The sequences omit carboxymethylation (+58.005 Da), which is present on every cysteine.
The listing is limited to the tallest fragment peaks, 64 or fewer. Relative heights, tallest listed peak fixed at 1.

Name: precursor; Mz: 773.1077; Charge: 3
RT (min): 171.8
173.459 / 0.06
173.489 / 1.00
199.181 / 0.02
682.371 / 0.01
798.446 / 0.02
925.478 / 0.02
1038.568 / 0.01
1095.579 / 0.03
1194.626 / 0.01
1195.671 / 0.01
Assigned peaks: 925.478: y7 | 1038.568: y8 +L | 1095.579: y9 +G | 1194.626: y10 +V | 199.181: a2
Rank 1: IIPAIATTTAAVVGLVCLELYK (confidence 60%)
Neutral mass: 2316.301 Da

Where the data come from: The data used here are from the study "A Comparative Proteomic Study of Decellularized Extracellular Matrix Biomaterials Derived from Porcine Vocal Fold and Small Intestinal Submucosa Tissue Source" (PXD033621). Source species: Sus scrofa. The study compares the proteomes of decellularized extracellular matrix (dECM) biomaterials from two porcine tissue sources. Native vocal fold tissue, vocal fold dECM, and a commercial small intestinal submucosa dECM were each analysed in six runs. Experimental condition: material: vocal fold; treatment: native (not decellularized). Peptides were generated by digestion with trypsin. Spectrometer: Orbitrap Fusion.